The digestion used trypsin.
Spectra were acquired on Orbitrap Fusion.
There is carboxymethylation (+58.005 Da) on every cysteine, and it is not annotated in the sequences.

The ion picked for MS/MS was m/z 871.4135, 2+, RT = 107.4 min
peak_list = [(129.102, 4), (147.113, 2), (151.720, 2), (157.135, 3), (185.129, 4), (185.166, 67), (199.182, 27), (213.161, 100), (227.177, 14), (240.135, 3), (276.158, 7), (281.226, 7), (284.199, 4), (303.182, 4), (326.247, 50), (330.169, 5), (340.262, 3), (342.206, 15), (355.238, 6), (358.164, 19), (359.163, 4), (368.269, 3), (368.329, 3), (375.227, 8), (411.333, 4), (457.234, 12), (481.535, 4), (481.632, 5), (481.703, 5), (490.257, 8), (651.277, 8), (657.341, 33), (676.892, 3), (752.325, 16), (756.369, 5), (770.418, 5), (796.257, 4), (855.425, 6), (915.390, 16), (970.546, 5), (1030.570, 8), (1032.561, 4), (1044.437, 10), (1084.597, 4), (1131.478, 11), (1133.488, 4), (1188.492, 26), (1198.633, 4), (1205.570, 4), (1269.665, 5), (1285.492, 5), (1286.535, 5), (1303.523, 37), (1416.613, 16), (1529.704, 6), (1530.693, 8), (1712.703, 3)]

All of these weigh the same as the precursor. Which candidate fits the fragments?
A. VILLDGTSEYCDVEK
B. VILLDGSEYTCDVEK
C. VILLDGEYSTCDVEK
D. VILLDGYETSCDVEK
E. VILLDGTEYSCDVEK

Answer: B, VILLDGSEYTCDVEK.

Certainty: 0.99
Fragment assignments:
129.10 → y(1)-H2O+
147.11 → y(1)+
185.17 → a(2)+
199.18 → int IL-CO
213.16 → b(2)+
227.18 → int IL
276.16 → y(2)+
326.25 → b(3)+
340.26 → int ILL
342.21 → int LLD
375.23 → y(3)+
490.26 → y(4)+
651.28 → y(5)+
752.33 → y(6)+
915.39 → y(7)+
1044.44 → y(8)+
1131.48 → y(9)+
1188.49 → y(10)+
1285.49 → y(11)-H2O+
1303.52 → y(11)+
1416.61 → y(12)+
1529.70 → y(13)+